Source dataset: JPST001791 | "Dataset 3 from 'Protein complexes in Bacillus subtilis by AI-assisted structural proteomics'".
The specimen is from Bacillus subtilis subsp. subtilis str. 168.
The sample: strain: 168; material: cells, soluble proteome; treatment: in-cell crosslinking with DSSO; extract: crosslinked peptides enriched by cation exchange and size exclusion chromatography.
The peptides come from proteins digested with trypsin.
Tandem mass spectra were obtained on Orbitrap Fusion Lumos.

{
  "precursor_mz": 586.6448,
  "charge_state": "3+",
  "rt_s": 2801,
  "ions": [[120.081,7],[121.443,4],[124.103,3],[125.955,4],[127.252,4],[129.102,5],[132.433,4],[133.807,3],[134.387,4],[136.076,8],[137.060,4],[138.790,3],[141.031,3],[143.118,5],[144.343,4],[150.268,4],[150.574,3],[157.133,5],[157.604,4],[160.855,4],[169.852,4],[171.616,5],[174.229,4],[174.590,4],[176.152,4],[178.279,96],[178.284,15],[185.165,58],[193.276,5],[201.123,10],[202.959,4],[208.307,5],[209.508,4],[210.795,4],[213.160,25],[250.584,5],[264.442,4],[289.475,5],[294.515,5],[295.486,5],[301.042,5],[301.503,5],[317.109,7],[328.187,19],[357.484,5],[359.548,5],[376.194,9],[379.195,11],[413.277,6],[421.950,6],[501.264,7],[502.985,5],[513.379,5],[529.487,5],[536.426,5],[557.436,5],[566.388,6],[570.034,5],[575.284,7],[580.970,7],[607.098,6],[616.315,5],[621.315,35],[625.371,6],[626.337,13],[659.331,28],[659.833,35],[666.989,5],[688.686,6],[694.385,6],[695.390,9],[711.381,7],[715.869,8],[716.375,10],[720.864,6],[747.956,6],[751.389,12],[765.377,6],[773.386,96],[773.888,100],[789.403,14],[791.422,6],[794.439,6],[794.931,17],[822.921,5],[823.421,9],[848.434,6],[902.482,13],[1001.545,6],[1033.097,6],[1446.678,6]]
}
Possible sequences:
  LVDISNDVIYHISNR	0.99
Mods: none
Calculated mass: 1756.9108 Da
Error: +1.0 ppm
Explained intensity: 47%
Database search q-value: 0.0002
From protein: PtsGHI operon antiterminator (glcT, O31691)
Organism: Bacillus subtilis
Order not fixed by the main ion series: S5-D7, H11-I12, S13-R15
Peak labels: 376.194 y(3)+; 626.337 y(5)+; 789.403 y(6)+; 902.482 y(7)+; 1001.545 y(8)+; 659.331 y(11)++; 715.869 y(12)++; 773.386 y(13)++; 822.921 y(14)++; 213.160 b(2)+; 328.187 b(3)+; 185.165 a(2)+; 580.970 precursor-NH3+++; 317.109 internal SND; 136.076 imm. Y; 659.833 y(11)++ isotope; 716.375 y(12)++ isotope; 773.888 y(13)++ isotope; 823.421 y(14)++ isotope